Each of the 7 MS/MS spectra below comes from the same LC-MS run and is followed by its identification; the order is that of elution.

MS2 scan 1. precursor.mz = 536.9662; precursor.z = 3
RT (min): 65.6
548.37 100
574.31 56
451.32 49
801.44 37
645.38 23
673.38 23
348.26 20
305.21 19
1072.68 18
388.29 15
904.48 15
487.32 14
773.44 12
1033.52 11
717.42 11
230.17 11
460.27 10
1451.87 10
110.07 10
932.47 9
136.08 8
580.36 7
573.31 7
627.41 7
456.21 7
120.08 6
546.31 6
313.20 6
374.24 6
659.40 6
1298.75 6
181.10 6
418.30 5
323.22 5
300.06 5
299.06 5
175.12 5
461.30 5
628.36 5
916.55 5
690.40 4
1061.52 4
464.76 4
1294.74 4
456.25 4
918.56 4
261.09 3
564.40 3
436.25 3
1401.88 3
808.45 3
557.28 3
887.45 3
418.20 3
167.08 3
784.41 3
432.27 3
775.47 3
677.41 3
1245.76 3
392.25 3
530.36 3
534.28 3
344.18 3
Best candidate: RGVFNVQMEPK[TMTpro] (99%)
Monoisotopic mass: 1607.8778 Da | Precursor error: -0.7 ppm | Protein's organism: Mus musculus | Neutral mass: 1607.877 Da | Order not shown by the fragments: R1-V3
Peak identities: {"y1+ +K[TMTpro]": 451.32, "y2+ +P": 548.37, "y3+ +E": 677.41, "y4+ +M": 808.45, "b3+ +RGV": 313.20, "b4+ +F": 460.27, "b5+ +N": 574.31, "b6+ +V": 673.38, "b7+ +Q": 801.44, "b8+ +M": 932.47, "b9+ +E": 1061.52, "y2-H2O+": 530.36, "y3-H2O+": 659.40, "b5-NH3+": 557.28, "b7-NH3+": 784.41, "a4+": 432.27, "a5+": 546.31, "a6+": 645.38, "a7+": 773.44, "a8+": 904.48, "a9+": 1033.52, "internal ME": 261.09, "immonium F": 120.08, "cleaved tag": 305.21}

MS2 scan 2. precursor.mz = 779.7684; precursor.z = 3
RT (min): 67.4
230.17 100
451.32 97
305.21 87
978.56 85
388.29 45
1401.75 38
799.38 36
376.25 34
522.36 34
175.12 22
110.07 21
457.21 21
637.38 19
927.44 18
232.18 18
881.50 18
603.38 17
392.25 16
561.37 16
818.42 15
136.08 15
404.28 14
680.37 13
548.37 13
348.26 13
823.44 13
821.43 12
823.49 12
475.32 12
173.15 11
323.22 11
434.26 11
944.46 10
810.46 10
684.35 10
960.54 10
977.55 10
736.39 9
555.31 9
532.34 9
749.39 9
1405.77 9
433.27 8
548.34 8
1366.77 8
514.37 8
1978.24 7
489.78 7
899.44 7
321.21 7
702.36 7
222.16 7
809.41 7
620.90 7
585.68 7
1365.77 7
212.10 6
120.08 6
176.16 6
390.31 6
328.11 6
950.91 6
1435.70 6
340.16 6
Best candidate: [TMTpro]-SYEN[Deamidated]QK[TMTpro]PPFDAK[TMTpro] (99%)
Monoisotopic mass: 2336.2834 Da | Precursor error: -0.0 ppm | Protein's organism: Mus musculus | Neutral mass: 2336.283 Da | Order not shown by the fragments: P8-F9
Peak identities: {"y1+ +K[TMTpro]": 451.32, "y2+ +A": 522.36, "y3+ +D": 637.38, "y5+ +PF": 881.50, "y6+ +P": 978.56, "y6++": 489.78, "b1+ +[TMTpro]-S": 392.25, "b2+ +Y": 555.31, "b3+ +E": 684.35, "b4+ +N[Deamidated]": 799.38, "b5+ +Q": 927.44, "b6++ +K[TMTpro]": 680.37, "y6-H2O+": 960.54, "a5+": 899.44, "internal PPFD": 457.21, "immonium F": 120.08, "immonium Y": 136.08, "cleaved tag": 305.21}

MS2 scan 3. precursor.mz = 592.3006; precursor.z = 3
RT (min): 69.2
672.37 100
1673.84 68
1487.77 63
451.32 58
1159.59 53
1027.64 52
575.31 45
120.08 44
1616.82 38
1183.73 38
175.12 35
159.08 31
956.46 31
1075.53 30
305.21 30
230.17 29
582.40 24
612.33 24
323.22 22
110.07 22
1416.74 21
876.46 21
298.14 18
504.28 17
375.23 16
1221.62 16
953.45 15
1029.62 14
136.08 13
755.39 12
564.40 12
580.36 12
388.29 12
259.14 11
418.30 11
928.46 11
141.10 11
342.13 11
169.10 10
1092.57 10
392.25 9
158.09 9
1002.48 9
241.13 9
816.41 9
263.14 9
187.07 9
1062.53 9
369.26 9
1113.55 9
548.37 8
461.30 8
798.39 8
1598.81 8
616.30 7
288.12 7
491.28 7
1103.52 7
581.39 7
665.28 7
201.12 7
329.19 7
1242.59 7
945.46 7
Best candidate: TGEATRPWGFPAEVTR (99%)
Monoisotopic mass: 1773.8798 Da | Precursor error: +0.1 ppm | Protein's organism: Mus musculus | Neutral mass: 1773.880 Da | Order not shown by the fragments: T5-R6, V14-T15
Peak identities: {"y1+ +R": 175.12, "y3+ +VT": 375.23, "y4+ +E": 504.28, "y5+ +A": 575.31, "y6+ +P": 672.37, "y8+ +GF": 876.46, "y9+ +W": 1062.53, "y10+ +P": 1159.59, "y12+ +TR": 1416.74, "y13+ +A": 1487.77, "y14+ +E": 1616.82, "y15+ +G": 1673.84, "b2+ +TG": 159.08, "b3+ +E": 288.12, "b6+ +ATR": 616.30, "b9+ +PWG": 956.46, "b10+ +F": 1103.52, "y1-NH3+": 158.09, "y2-NH3+": 259.14, "y14-H2O+": 1598.81, "a9+": 928.46, "a10+": 1075.53, "internal PA-CO": 141.10, "internal PA": 169.10, "internal GE": 187.07, "internal VT": 201.12, "internal PAE": 298.14, "internal ATR": 329.19, "immonium F": 120.08}

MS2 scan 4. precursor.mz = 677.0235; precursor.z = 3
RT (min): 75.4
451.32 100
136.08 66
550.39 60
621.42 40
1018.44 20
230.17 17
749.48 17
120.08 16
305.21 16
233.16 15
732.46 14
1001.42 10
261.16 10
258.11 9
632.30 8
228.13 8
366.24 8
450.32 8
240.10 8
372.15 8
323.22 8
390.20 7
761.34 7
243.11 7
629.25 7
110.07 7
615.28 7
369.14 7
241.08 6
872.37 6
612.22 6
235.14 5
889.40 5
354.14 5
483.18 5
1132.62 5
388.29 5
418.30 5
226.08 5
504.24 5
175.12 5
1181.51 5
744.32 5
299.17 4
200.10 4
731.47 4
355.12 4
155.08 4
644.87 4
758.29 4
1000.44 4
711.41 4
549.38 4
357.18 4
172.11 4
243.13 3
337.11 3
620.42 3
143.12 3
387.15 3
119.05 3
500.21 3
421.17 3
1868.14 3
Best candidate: FLENQEQEYVQAVK[TMTpro] (99%)
Monoisotopic mass: 2028.0489 Da | Precursor error: -0.1 ppm | Protein's organism: Mus musculus | Neutral mass: 2028.049 Da | Order not shown by the fragments: F1-L2
Peak identities: {"y1+ +K[TMTpro]": 451.32, "y2+ +V": 550.39, "y3+ +A": 621.42, "y4+ +Q": 749.48, "b2+ +FL": 261.16, "b3+ +E": 390.20, "b4+ +N": 504.24, "b5+ +Q": 632.30, "b6+ +E": 761.34, "b7+ +Q": 889.40, "b8+ +E": 1018.44, "b9+ +Y": 1181.51, "y4-H2O+": 731.47, "y4-NH3+": 732.46, "b5-NH3+": 615.28, "b6-NH3+": 744.32, "b7-NH3+": 872.37, "b8-H2O+": 1000.44, "b8-NH3+": 1001.42, "a2+": 233.16, "internal QA-CO": 172.11, "internal QA": 200.10, "internal VQ": 228.13, "internal QE-H2O": 240.10, "internal NQ": 243.11, "internal LE": 243.13, "internal QE": 258.11, "internal VQA": 299.17, "internal ENQ-H2O": 354.14, "internal LEN": 357.18, "internal EQE-H2O": 369.14, "internal ENQ": 372.15, "internal EQE": 387.15, "internal QEY": 421.17, "internal NQEQ": 500.21, "immonium F": 120.08, "immonium Y": 136.08, "cleaved tag": 305.21}

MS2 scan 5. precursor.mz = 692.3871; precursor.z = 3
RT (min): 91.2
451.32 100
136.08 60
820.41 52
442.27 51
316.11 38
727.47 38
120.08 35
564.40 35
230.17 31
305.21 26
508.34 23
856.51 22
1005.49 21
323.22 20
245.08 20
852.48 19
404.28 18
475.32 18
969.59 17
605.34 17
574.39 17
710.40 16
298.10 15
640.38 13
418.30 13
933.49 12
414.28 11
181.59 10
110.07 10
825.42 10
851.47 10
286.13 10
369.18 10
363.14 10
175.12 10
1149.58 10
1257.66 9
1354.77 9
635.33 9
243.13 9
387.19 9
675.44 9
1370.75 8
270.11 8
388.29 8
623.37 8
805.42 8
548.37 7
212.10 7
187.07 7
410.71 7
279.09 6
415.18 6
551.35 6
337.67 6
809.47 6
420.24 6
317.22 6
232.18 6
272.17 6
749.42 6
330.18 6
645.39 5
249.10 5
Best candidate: [TMTpro]-DNTGQIFSVVSN[Deamidated]GK[TMTpro] (85%)
Monoisotopic mass: 2074.1192 Da | Precursor error: +9.8 ppm | Protein's organism: Mus musculus | Neutral mass: 2074.139 Da | Order not shown by the fragments: N2-T3, G4-Q5, F7-V9
Peak identities: {"y1+ +K[TMTpro]": 451.32, "y2+ +G": 508.34, "y3+ +N[Deamidated]": 623.37, "y4+ +S": 710.40, "y5+ +V": 809.47, "b1+ +[TMTpro]-D": 420.24, "b3+ +NT": 635.33, "b5+ +GQ": 820.41, "b6+ +I": 933.49, "b8-H2O+": 1149.58, "immonium F": 120.08, "cleaved tag": 305.21}

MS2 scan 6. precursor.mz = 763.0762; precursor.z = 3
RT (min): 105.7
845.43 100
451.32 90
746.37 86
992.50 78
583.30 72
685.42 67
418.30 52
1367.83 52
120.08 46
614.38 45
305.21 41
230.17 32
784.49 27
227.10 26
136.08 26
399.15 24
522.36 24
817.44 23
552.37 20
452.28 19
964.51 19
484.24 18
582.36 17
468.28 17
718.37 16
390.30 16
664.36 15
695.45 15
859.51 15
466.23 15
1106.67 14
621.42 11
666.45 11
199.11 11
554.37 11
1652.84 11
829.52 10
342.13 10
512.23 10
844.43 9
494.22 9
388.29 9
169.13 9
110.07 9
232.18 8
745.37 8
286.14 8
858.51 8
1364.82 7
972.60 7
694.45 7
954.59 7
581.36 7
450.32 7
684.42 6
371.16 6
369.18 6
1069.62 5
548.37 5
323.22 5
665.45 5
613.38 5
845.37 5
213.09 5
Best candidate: [TMTpro]-YDYVFPEN[Deamidated]GLVAYK[TMTpro] (90%)
Monoisotopic mass: 2286.2069 Da | Precursor error: -0.1 ppm | Protein's organism: Mus musculus | Neutral mass: 2286.207 Da | Order not shown by the fragments: P6-E7, G9-L10
Peak identities: {"y1+ +K[TMTpro]": 451.32, "y2+ +Y": 614.38, "y3+ +A": 685.42, "y4+ +V": 784.49, "y6+ +GL": 954.59, "y7+ +N[Deamidated]": 1069.62, "b1+ +[TMTpro]-Y": 468.28, "b2+ +D": 583.30, "b3+ +Y": 746.37, "b4+ +V": 845.43, "b5+ +F": 992.50, "a3+": 718.37, "a4+": 817.44, "a5+": 964.51, "internal PE-CO": 199.11, "internal PE": 227.10, "internal N[Deamidated]GL": 286.14, "internal PEN[Deamidated]": 342.13, "internal PEN[Deamidated]G": 399.15, "internal PEN[Deamidated]GL": 512.23, "immonium F": 120.08, "immonium Y": 136.08, "cleaved tag": 305.21}

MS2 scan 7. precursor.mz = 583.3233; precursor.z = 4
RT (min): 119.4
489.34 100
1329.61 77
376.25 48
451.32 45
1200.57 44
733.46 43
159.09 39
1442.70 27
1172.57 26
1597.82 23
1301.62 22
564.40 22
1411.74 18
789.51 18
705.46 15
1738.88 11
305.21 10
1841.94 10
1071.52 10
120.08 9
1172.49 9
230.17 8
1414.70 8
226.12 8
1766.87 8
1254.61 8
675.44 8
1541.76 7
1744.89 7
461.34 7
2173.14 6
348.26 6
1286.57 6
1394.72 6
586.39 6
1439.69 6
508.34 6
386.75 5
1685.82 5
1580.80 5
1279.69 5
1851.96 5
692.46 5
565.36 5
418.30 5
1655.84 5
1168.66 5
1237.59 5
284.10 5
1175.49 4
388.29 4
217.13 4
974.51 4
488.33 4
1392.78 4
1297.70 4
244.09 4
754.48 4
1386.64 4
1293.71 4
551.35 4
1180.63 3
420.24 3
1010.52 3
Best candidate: [TMTpro]-ALPFWNEEIVPQIK[TMTpro] and a calcium ion in place of two protons (+37.947 Da), position not fixed by the fragments (90%)
Protein's organism: Mus musculus | Neutral mass: 2329.264 Da
Peak identities: {"y1+ +K[TMTpro]": 451.32, "y2+ +I": 564.40, "y3+ +Q": 692.46, "y4+ +P": 789.51, "y7+ +E[Cation:Ca]IV": 1168.66, "y8+ +E": 1297.70, "y9+ +N": 1411.74, "y10+ +W": 1597.82, "y11+ +F": 1744.89, "y12+ +P": 1841.94, "b1+ +[TMTpro]-A": 376.25, "b2+ +L": 489.34, "b3+ +P": 586.39, "b4+ +F": 733.46, "b8+": 1329.61, "b9+ +I": 1442.70, "b10+ +V": 1541.76, "b12+ +PQ": 1766.87, "y3-NH3+": 675.44, "y4-NH3++": 386.75, "y8-H2O+": 1279.69, "y9-NH3+": 1394.72, "y10-NH3+": 1580.80, "a1+": 348.26, "a2+": 461.34, "a4+": 705.46, "a8+": 1301.62, "a9+": 1414.70, "a12+": 1738.88, "internal PQ": 226.12, "internal NE": 244.09, "immonium F": 120.08, "immonium W": 159.09, "cleaved tag": 305.21}

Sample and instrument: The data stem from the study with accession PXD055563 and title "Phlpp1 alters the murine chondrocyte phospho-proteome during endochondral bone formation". Organism(s): Mus musculus. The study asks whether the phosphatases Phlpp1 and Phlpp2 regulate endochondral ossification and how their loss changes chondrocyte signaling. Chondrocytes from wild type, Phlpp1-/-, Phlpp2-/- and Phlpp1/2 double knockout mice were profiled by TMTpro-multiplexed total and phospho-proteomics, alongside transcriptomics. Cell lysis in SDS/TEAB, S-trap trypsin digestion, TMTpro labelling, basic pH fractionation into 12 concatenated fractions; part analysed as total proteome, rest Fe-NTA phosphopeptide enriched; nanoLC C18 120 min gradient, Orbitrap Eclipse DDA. The sample: material: chondrocytes; extract: total protein (unenriched); fraction: 04. The protein sample was treated with trypsin for digestion.